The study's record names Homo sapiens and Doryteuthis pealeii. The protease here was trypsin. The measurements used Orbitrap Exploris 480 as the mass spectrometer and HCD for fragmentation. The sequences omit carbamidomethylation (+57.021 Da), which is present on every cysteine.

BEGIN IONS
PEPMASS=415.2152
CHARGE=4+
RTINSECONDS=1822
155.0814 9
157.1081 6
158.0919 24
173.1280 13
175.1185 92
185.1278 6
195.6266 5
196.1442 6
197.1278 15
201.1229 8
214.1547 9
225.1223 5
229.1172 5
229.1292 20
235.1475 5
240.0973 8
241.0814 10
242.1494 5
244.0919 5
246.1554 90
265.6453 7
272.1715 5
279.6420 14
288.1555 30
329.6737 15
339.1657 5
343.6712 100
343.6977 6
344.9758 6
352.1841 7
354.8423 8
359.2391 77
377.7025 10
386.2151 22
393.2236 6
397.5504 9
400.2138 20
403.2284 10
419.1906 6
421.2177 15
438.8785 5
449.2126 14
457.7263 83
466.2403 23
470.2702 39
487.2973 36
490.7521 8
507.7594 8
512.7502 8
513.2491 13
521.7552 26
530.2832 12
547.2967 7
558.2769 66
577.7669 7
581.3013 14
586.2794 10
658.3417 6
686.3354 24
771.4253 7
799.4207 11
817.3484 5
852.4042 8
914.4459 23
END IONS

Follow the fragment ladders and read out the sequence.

The precursor, m/z 415.2152 with charge state 4+, has neutral mass 1656.832 Da.

y series from the C-terminal end, starting value H2O + H+ (19.018):
y1 175.1185: +156.1007 = R
y2 246.1554: +71.0369 = A
y3 359.2391: +113.0837 = L/I
y4 487.2973: +128.0582 = Q
MH+ minus the last y ion: 1170.54 = a gap, left open

Reading from the N-terminal end, the b series starts at a proton (1.007):
b? 421.2177: +420.2104 = a gap, left open
b? 558.2769: +137.0592 = H
b? 686.3354: +128.0585 = Q
b? 799.4207: +113.0853 = L/I
b? 914.4459: +115.0252 = D

Given the precursor mass, the b ion at 914.4459 and the y ion at 487.2973 break bonds that are 257.10 apart: maybe A + W, or C(+57.02) + P, or E + Q; order not shown

Combined: <gap 420.2104>HQLD<gap 257.10>QLAR. These steps give only the mass of each gap. Leu and Ile weigh the same, so both are written L.

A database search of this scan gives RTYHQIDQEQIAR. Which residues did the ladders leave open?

RTY accounts for the 420.2104 gap (calc. 420.212).
QE accounts for the 257.10 gap (calc. 257.101).
Its calculated mass is 1656.833 Da, and the precursor gives 1656.832.

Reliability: high
Interpreted peaks: 157.1081 (y1-H2O+) | 158.0919 (y1-NH3+) | 175.1185 (y1+) | 185.1278 (internal-IA) | 201.1229 (internal-ID-CO) | 214.1547 (internal-QI-CO) | 229.1172 (internal-ID) | 229.1292 (y2-NH3+) | 242.1494 (internal-QI) | 244.0919 (internal-DQ) | 246.1554 (y2+) | 279.6420 (b4++) | 343.6712 (b5++) | 359.2391 (y3+) | 393.2236 (a3+) | 400.2138 (b6++) | 421.2177 (b3+) | 449.2126 (b7-NH3++) | 457.7263 (b7++) | 470.2702 (y4-NH3+) | 487.2973 (y4+) | 512.7502 (b8-H2O++) | 521.7552 (b8++) | 530.2832 (a4+) | 558.2769 (b4+) | 577.7669 (b9-NH3++) | 586.2794 (b9++) | 658.3417 (a5+) | 686.3354 (b5+) | 771.4253 (a6+) | 799.4207 (b6+) | 914.4459 (b7+)